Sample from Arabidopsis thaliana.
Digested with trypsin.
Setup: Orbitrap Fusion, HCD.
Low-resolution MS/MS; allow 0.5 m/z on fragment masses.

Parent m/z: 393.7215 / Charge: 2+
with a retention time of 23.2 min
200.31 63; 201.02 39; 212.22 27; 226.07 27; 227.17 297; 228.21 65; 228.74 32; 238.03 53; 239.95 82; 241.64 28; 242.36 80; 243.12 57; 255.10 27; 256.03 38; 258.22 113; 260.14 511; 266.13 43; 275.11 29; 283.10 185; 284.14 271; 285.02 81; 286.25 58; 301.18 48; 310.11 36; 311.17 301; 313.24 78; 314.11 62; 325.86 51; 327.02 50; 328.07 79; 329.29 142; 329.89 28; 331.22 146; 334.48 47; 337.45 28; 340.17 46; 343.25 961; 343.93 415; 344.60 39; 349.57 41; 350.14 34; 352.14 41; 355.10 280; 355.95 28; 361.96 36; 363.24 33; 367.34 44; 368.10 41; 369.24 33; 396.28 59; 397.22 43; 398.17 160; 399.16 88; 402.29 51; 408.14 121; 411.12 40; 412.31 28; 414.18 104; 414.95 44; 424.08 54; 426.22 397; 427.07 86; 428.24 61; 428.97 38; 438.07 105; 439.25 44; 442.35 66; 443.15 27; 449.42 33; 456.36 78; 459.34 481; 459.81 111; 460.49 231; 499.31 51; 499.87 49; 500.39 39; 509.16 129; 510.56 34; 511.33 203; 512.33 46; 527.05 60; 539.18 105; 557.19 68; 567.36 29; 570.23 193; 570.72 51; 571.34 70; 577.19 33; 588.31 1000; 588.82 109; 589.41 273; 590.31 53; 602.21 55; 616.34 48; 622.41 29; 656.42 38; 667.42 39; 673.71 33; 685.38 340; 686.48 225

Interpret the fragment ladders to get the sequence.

Since the precursor at m/z 393.7215 has charge 2+, its neutral mass is 785.428 Da.

y ions: C-terminus first, starting mass water plus a proton (19.018):
y2 260.14: +241.12 = maybe K/Q + L/I; order not shown
y3 331.22: +71.08 = A
y4 402.29: +71.07 = A
y5 459.34: +57.05 = G
y6 588.31: +128.97 = E
y7 685.38: +97.07 = P
MH+ minus the last y ion: 101.06 = T

Combined: TPEGAA[241.12 Da]. These steps give only the mass of each gap.

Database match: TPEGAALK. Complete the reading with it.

241.12: LK, 241.179 by calculation
Its calculated mass is 785.428 Da, and the precursor gives 785.428.

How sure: 99%
Interpreted peaks: 260.14: y2+ | 310.11: b3-H2O+ | 328.07: b3+ | 331.22: y3+ | 343.25: y7++ | 402.29: y4+ | 459.34: y5+ | 509.16: b6-H2O+ | 588.31: y6+ | 685.38: y7+